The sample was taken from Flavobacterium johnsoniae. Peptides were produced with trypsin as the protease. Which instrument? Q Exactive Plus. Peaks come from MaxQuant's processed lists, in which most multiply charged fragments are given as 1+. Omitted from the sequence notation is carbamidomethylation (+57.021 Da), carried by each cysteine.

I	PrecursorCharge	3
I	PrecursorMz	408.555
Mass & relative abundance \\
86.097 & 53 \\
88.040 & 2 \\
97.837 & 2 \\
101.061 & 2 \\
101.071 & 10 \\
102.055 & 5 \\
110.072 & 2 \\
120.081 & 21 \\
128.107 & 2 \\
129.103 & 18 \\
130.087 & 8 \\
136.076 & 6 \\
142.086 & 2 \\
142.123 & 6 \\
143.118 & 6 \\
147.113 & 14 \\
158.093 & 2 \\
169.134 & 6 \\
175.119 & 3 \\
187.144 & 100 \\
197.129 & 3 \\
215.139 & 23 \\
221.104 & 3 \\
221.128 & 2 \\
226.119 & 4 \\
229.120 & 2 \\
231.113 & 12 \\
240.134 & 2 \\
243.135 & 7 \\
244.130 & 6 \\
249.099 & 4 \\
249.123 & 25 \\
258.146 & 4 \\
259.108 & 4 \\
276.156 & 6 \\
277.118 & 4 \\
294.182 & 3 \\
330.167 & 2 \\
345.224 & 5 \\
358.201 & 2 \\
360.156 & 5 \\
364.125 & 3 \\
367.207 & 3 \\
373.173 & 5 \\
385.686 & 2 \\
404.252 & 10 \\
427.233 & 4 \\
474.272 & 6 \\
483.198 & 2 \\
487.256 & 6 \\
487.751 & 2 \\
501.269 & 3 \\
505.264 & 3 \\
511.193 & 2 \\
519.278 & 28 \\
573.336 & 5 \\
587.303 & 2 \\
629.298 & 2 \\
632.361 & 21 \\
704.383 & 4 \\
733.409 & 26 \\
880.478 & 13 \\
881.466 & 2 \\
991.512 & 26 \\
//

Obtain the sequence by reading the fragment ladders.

The 3+ precursor ion, m/z 408.555, has neutral mass 1222.643 Da.

The y-ion series, read from the C-terminus, with a start of 19.018 (water plus a proton):
y1 147.113: +128.095 = K
y2 276.156: +129.043 = E
y3 404.252: +128.096 = K
y4 519.278: +115.026 = D
y5 632.361: +113.083 = L/I
y6 733.409: +101.048 = T
y7 880.478: +147.069 = F
How far from the last y ion to MH+? 343.17 = a stretch that the mass alone does not identify

Partial sequence: <343.17>FTLDKEK. I and L are not distinguished.

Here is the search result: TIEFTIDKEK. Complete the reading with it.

343.17 = TIE (calculated 343.174)
Peptide mass: 1222.645 Da (calculated).

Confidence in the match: confident, 99%
Matched peaks:
imm L/I	86.097
imm D	88.040
imm E	102.055
imm F	120.081
y1-H2O	129.103
y1-NH3	130.087
y1	147.113
a2	187.144
b2-H2O	197.129
b2	215.139
internal FT-CO	221.128
internal ID	229.120
internal FT-H2O	231.113
internal IE	243.135
internal DK	244.130
internal FT	249.123
y2-H2O	258.146
internal EF-H2O	259.108
y2	276.156
internal EF	277.118
internal TID	330.167
y6-H2O++	358.201
y6++	367.207
internal DKE	373.173
y3	404.252
y4-H2O	501.269
y8++	505.264
y4	519.278
y5	632.361
y6	733.409
y7	880.478
y8-H2O	991.512